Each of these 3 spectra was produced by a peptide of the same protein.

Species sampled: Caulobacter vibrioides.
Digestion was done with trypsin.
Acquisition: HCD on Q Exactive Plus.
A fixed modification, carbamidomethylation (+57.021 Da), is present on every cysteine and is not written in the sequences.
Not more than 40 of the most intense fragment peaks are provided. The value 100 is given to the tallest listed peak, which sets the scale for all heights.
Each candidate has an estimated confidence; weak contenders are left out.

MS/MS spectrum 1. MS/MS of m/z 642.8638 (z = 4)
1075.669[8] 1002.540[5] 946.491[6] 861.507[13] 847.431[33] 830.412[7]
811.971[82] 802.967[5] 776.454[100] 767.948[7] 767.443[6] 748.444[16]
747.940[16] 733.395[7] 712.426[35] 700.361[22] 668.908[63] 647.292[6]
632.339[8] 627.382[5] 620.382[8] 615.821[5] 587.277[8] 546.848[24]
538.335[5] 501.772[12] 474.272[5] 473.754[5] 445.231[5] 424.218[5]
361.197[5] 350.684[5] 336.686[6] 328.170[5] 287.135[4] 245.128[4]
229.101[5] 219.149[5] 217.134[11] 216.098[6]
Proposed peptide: NTKNELFVAGASPFPVLRPILER
Estimated probability: 99%
Also possible: n/a
Peak identities:
627.382	y5
546.848	y9++
620.382	y10++
668.908	y11++
712.426	y12++
747.940	y13++
776.454	y14++
811.971	y15++
861.507	y16++
216.098	b2
587.277	b5
700.361	b6
350.684	b6++
847.431	b7
424.218	b7++
946.491	b8
473.754	b8++
287.135	y2-NH3
1075.669	y9-NH3
538.335	y9-NH3++
767.443	y14-H2O++
802.967	y15-H2O++
217.134	internal-PF-CO
245.128	internal-PF
748.444	y13++ isotope
767.948	y14-H2O++ isotope

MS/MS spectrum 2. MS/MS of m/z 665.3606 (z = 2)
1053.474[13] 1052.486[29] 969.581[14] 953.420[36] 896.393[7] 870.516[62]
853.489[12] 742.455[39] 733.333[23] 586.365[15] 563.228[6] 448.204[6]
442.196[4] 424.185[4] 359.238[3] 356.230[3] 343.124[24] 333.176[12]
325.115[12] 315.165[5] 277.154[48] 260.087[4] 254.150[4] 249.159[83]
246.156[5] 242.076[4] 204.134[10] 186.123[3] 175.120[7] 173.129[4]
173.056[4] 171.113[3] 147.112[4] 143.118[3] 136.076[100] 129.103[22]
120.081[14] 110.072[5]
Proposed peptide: DGSTVQGVNLIAR
Estimated probability: 99%
Also possible: n/a
Peak identities:
175.120	y1
246.156	y2
359.238	y3
586.365	y5
742.455	y7
870.516	y8
969.581	y9
173.056	b2
260.087	b3
853.489	y8-NH3
242.076	b3-H2O
343.124	b4-H2O
442.196	b5-H2O
Apparently also in the isolation window: YLVGYGLDDEGK, charge 2, m/z 664.82; its peaks: y1 147.112, y2 204.134, b2 277.154, y3 333.176, y4 448.204, y5 563.228, y7 733.333, y8 896.393, y9 953.420, y10 1052.486

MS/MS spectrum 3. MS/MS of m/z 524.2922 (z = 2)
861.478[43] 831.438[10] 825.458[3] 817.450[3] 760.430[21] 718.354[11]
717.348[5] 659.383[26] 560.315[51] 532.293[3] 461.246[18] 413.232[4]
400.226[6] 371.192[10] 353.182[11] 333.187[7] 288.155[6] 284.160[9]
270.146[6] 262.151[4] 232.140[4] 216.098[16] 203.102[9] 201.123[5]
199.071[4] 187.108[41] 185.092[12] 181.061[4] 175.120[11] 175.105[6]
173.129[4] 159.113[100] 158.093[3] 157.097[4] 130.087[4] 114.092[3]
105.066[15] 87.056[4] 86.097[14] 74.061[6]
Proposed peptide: SVTTVVQASR
Estimated probability: 99%
Also possible: n/a
Peak identities:
175.120	y1
262.151	y2
333.187	y3
461.246	y4
560.315	y5
659.383	y6
760.430	y7
861.478	y8
187.108	b2
288.155	b3
158.093	y1-NH3
270.146	b3-H2O
371.192	b4-H2O
159.113	a2
173.129	internal-VT-CO
185.092	internal-TT-H2O
201.123	internal-VT
203.102	internal-TT
74.061	immonium T

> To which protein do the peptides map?
Aminopeptidase (CCNA_02588, A0A0H3CB14).

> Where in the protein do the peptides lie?
DGSTVQGVNLIAR (85-97), NTKNELFVAGASPFPVLRPILER (194-216), SVTTVVQASR (285-294).

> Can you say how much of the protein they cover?
The peptides include 46 of the 309 residues of the protein (15%).